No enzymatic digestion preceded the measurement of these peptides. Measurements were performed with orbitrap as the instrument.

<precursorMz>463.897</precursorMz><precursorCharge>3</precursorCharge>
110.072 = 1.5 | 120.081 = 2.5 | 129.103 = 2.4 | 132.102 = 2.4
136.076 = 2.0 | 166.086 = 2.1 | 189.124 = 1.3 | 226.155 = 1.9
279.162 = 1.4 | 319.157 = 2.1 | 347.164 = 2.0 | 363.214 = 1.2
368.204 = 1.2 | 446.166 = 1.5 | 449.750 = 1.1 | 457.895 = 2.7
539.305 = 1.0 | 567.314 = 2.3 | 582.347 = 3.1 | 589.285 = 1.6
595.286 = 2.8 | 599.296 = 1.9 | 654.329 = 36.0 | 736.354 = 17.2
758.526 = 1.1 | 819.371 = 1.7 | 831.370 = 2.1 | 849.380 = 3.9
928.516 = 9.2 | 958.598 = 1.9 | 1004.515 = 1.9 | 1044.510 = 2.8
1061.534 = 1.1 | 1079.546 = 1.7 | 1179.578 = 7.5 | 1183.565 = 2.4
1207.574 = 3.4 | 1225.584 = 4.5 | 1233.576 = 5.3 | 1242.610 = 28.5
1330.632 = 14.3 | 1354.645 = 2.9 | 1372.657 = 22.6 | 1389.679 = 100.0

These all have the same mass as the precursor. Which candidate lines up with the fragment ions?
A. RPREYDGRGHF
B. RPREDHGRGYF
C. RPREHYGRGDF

RPREDHGRGYF (B). Count of matched b and y ions: 3 for A, 8 for B and 3 for C.

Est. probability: 99%
Assigned peaks: immonium H = 110.07 | immonium F = 120.08 | immonium Y = 136.08 | y1 = 166.09 | b5-NH3++ = 319.16 | prec-H2O+++ = 457.90 | b4 = 539.31 | y5 = 599.30 | b5 = 654.33 | y6 = 736.35 | b8 = 1004.52 | b9-NH3 = 1044.51 | b9 = 1061.53 | b10-NH3 = 1207.57 | y10 = 1233.58 | prec = 1389.68